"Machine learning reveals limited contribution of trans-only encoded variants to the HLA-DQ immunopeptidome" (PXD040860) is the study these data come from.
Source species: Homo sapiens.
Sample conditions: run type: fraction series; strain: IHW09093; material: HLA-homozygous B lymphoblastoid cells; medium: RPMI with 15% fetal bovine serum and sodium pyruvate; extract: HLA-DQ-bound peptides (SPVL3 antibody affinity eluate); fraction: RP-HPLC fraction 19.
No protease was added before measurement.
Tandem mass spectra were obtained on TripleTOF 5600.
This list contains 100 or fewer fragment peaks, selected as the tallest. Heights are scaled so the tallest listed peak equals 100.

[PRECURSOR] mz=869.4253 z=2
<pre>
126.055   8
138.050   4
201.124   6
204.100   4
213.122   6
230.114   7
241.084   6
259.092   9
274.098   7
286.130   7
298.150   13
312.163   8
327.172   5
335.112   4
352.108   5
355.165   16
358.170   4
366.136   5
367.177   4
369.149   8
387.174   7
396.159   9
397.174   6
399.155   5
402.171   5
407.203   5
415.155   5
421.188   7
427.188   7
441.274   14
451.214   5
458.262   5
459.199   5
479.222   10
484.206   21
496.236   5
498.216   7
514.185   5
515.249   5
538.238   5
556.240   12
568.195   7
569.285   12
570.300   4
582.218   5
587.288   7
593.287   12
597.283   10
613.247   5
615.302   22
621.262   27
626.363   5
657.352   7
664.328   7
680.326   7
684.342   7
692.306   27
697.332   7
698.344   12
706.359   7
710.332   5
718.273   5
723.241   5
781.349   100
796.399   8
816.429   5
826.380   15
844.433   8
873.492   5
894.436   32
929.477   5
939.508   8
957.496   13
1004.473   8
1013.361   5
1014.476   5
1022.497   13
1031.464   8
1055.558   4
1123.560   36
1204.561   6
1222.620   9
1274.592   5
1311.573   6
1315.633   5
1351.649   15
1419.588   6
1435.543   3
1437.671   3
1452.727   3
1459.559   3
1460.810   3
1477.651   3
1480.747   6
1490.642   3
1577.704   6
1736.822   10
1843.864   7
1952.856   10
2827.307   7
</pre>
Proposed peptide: TGVEEVTQIPQEEHAA (almost certain, 99%)
Elemental formula: C73H116N20O29; Explained intensity: 55%; Protein's organism: Homo sapiens; Neutral mass: 1736.836 Da
Annotated peaks: y7 781.35 | y10 1123.56 | y8 894.44 | internal PQEEHA 692.31 | internal PQEEH 621.26 | b6 615.30 | internal PQEE 484.21 | internal PQE 355.17 | b8-H2O 826.38 | y12 1351.65 | y9 1022.50 | b9 957.50 | y3 298.15 | b7-H2O 698.34 | y5 556.24 | b6-H2O 597.28 | internal EE 259.09 | internal EEH 396.16 | y11 1222.62 | y9-H2O 1004.47 | b9-H2O 939.51 | b8 844.43 | internal TQ 230.11 | b5-H2O 498.22 | y4 427.19 | internal EE-H2O 241.08 | internal VT 201.12 | y13 1480.75 | b14 1577.70 | y11-H2O 1204.56 | y5-H2O 538.24